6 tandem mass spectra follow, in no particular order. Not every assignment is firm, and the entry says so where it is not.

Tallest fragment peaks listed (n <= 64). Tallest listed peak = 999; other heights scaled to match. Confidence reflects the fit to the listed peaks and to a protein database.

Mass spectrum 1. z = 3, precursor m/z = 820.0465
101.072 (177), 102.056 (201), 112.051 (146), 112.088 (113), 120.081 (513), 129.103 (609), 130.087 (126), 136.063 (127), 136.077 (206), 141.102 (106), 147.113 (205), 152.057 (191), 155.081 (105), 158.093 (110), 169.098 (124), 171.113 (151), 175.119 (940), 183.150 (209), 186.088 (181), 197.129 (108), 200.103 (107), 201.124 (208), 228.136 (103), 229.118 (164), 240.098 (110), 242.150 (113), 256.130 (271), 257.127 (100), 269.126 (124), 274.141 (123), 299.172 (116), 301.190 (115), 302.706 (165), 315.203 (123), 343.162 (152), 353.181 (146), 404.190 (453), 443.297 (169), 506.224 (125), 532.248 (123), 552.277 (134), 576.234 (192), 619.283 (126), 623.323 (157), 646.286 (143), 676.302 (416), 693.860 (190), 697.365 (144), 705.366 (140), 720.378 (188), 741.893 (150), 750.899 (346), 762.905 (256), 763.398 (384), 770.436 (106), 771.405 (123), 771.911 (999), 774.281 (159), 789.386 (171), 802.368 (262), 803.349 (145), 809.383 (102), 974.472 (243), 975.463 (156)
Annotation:
y1 175.119
y8-H3PO4 676.302
b9 974.472
Y immonium 136.077
y15-H3PO4++ 693.860
a1 101.072
y9-H3PO4 789.386
y8 774.281
int(GGLD) 343.162
b3-NH3 353.181
b6 697.365
b5-NH3 552.277
y7-H3PO4 619.283
y6-H3PO4 532.248
int(LGQ) 299.172
R-NH3 immonium 112.088
int(ALG) 242.150
y1-NH3 158.093
b2-NH3 240.098
int(GGL) 228.136
b2 257.127
Candidate sequences:
  QQLQAQYGGLDALGQLGSGGS(ph)SSR (prob. 0.50)
  QQLQAQYGGLDALGQLGSGGSSS(ph)R (prob. 0.20)
  QQLQAQYGGLDALGQLGSGGSS(ph)SR (prob. 0.15)
These differ only in where the modification sits.
Taxon: Neurospora crassa

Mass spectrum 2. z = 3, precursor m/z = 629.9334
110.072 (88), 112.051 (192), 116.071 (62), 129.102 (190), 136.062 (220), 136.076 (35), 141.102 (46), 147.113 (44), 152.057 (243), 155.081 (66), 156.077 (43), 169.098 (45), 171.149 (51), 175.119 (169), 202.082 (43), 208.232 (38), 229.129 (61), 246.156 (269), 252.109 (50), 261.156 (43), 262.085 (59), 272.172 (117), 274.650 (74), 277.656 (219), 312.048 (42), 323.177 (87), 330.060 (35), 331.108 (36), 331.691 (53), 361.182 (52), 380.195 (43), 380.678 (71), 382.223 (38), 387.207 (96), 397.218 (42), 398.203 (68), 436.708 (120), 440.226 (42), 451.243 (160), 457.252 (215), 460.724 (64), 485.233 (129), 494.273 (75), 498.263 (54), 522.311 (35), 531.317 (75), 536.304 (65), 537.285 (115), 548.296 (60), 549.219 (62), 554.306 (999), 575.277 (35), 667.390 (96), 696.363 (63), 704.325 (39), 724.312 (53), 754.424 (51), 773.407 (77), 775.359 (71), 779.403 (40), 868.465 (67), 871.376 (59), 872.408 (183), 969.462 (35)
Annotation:
y2 246.156
y8 872.408
y1 175.119
y9++ 485.233
y8++ 436.708
H immonium 110.072
y7 775.359
y2-NH3 229.129
y3 361.182
b3 252.109
y6 704.325
y9 969.462
y5 575.277
Candidate sequences:
  GGHNTS(ph)PSTPPAEVDDAR (prob. 0.50)
  GGHNTSPS(ph)TPPAEVDDAR (prob. 0.15)
  GGHNT(ph)SPSTPPAEVDDAR (prob. 0.15)
  GGHNTSPST(ph)PPAEVDDAR (prob. 0.15)
These differ only in where the modification sits.
Taxon: Neurospora crassa

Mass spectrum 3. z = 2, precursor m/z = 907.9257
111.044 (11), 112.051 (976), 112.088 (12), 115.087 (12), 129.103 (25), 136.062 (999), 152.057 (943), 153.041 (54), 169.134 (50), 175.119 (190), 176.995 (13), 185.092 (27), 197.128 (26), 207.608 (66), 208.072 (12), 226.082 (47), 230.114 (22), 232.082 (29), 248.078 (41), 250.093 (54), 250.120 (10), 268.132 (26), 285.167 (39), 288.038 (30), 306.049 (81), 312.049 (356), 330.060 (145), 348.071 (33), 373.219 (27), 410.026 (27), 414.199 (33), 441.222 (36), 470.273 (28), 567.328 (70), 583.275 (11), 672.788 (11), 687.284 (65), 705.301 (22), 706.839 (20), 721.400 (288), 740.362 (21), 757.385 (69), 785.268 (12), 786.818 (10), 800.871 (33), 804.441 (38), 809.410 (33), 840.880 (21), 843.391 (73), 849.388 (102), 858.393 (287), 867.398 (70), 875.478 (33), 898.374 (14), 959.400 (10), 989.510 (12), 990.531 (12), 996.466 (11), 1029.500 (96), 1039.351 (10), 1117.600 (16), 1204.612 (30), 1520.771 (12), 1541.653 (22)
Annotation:
y7 721.400
y16++ 858.393
y1 175.119
y16-H2O++ 849.388
y5 567.328
a2 169.134
y8-H3PO4 804.441
int(PSTQ) 414.199
y9-H3PO4 875.478
y16-H3PO4++ 809.410
y12-H3PO4 1204.612
y4 470.273
y3 373.219
b2 197.128
y10-H3PO4 989.510
R-NH3 immonium 112.088
b6-NH3 583.275
Candidate sequences:
  VPSTQSQNAT(ph)PGPPPTR (prob. 0.99)
Mods: phosphorylation on T10 | Mass error: +0.5 ppm | Taxon: Neurospora crassa

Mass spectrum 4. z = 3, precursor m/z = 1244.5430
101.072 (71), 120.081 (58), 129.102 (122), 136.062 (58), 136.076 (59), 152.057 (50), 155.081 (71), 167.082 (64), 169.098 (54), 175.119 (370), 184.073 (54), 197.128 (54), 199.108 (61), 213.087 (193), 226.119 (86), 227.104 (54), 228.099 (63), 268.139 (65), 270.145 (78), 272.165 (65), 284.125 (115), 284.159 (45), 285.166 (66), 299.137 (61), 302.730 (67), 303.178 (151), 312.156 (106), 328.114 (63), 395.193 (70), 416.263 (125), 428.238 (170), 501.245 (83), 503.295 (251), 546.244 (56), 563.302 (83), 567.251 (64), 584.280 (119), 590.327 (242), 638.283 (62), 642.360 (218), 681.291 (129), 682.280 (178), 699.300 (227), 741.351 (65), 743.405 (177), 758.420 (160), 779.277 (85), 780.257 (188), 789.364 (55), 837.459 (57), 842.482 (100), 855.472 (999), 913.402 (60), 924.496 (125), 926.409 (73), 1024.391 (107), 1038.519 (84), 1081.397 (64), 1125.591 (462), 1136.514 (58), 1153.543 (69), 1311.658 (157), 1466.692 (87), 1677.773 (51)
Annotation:
y8 855.472
y1 175.119
y4 503.295
y5 590.327
b6-H3PO4 699.300
int(DP) 213.087
b6-NH3 780.257
y8++ 428.238
y7 758.420
y2 303.178
y12-H2O++ 681.291
y9-H3PO4 924.496
y3 416.263
b5-H3PO4 584.280
b8-NH3 1024.391
y15-H3PO4 1466.692
b6-H2O 779.277
b4 501.245
a1 101.072
int(GP) 155.081
b2 285.166
b2-NH3 268.139
b9-NH3 1081.397
int(PDD) 328.114
F immonium 120.081
y10 1136.514
y8-H2O 837.459
int(PA) 169.098
y16 1677.773
Candidate sequences:
  QRTDT(ph)DPFGPDDSLTGSAILGGAQDNS(ph)PPASSLQR (prob. 0.60)
  QRT(ph)DTDPFGPDDSLTGSAILGGAQDNS(ph)PPASSLQR (prob. 0.30)
These differ only in where the modification sits.
Taxon: Neurospora crassa

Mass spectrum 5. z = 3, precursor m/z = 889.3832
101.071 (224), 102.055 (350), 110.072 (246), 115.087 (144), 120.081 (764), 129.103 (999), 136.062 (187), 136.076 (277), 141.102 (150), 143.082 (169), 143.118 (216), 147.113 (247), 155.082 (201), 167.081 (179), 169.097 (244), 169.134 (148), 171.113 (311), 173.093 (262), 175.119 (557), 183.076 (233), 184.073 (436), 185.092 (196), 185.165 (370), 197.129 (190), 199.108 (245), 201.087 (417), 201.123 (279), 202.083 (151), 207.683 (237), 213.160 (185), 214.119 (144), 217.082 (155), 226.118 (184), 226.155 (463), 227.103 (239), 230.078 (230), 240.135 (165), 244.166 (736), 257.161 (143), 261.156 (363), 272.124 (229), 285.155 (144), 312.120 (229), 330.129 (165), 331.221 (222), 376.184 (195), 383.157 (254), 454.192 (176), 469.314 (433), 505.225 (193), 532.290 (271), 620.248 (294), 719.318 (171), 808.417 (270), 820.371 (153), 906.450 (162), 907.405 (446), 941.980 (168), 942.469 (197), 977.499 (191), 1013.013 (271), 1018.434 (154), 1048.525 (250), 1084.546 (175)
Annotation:
y1-H2O 129.103
F immonium 120.081
y9 907.405
y3 261.156
E immonium 102.055
y6 620.248
y1 147.113
b2-NH3 169.097
Q immonium 101.071
y4 376.184
y5 505.225
y7 719.318
y8 820.371
Candidate sequences:
  KGSDT(ph)PTFDSSVTDLQSTVDEDGGK (prob. 0.55)
  KGS(ph)DTPTFDSSVTDLQSTVDEDGGK (prob. 0.15)
  KGSDTPT(ph)FDSSVTDLQSTVDEDGGK (prob. 0.05)
These differ only in where the modification sits.

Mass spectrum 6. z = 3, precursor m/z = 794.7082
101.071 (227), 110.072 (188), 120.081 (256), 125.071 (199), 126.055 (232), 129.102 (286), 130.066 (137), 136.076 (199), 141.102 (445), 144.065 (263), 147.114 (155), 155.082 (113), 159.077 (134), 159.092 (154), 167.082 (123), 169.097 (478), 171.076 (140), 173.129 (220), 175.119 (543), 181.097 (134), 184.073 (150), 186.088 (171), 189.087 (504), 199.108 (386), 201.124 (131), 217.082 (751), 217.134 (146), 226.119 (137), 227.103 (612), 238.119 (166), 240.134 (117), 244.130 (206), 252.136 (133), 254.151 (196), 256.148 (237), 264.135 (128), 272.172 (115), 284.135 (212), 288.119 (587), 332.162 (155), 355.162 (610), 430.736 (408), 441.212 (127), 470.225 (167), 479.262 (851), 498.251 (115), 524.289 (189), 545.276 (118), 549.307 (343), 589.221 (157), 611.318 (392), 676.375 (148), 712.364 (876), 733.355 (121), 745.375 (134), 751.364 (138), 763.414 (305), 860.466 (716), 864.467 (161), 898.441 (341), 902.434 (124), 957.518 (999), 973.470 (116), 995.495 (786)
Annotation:
y9 957.518
y9++ 479.262
y8 860.466
int(PEQ) 355.162
y1 175.119
y8++ 430.736
y7 763.414
F immonium 120.081
Q immonium 101.071
a2 173.129
int(SFP) 332.162
y6 676.375
b2 201.124
b8-H3PO4 902.434
b5-H3PO4 545.276
b9-H3PO4 973.470
Candidate sequences:
  TVT(ph)FNEDLAPEQPPSGSFPIR (prob. 0.80)
  T(ph)VTFNEDLAPEQPPSGSFPIR (prob. 0.10)
These differ only in where the modification sits.
Taxon: Neurospora crassa

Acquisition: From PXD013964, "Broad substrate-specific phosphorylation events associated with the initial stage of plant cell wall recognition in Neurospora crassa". The specimen is from Neurospora crassa. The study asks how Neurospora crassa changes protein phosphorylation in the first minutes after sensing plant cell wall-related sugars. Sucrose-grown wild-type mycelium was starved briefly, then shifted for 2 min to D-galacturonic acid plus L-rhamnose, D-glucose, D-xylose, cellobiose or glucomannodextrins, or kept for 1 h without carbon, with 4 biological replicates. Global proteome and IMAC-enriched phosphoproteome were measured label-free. For digestion, trypsin was used. Run on Q Exactive.